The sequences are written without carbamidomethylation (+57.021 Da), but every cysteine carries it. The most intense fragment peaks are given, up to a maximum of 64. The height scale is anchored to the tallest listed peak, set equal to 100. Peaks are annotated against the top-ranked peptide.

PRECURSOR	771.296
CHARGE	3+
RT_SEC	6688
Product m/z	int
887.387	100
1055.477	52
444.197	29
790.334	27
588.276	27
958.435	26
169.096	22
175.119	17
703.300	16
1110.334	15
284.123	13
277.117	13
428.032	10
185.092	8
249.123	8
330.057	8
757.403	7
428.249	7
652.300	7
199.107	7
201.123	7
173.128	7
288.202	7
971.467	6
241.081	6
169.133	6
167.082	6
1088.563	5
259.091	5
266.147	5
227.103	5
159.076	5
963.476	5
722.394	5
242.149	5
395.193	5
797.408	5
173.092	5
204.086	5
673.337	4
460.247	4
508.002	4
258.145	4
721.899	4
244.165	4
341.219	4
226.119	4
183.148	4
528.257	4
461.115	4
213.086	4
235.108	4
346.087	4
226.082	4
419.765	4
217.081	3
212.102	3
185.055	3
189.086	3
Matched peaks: 175.119 [y1] | 588.276 [y4] | 703.300 [y5] | 790.334 [y6] | 887.387 [y7] | 444.197 [y7^2+] | 1055.477 [y9] | 277.117 [b2] | 1110.334 [b9] | 249.123 [a2] | 167.082 [int PS-H2O] | 169.096 [int PA] | 185.092 [int PS] | 241.081 [int EE-H2O] | 259.091 [int EE] | 266.147 [int PAP] | 346.087 [int DDD] | 461.115 [int DDDD]
Candidates:
1. FEEEDDDDDFPAPSDSYYR, probability 99%
Mods: none
Theoretical neutral mass: 2310.8713 Da
Intensity explained: 60%
Cleavages seen: 8 of 18
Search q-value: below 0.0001
Protein match: Synaptic vesicle glycoprotein 2A (SV2A, G7MGF6)
Protein's organism: Macaca mulatta
Observed mass: 2310.866 Da

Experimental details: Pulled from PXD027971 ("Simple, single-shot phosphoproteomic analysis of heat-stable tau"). The study covers Macaca mulatta and Rattus norvegicus. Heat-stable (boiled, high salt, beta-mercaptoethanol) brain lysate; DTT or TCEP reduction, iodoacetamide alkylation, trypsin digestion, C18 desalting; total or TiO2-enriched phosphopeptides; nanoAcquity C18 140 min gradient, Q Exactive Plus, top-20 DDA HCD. Recorded for this sample: material: dorsolateral prefrontal cortex; time: 15.5 years of age; age group: young; extract: heat-stable fraction, TiO2 phosphopeptide enrichment. Digestion was done with trypsin.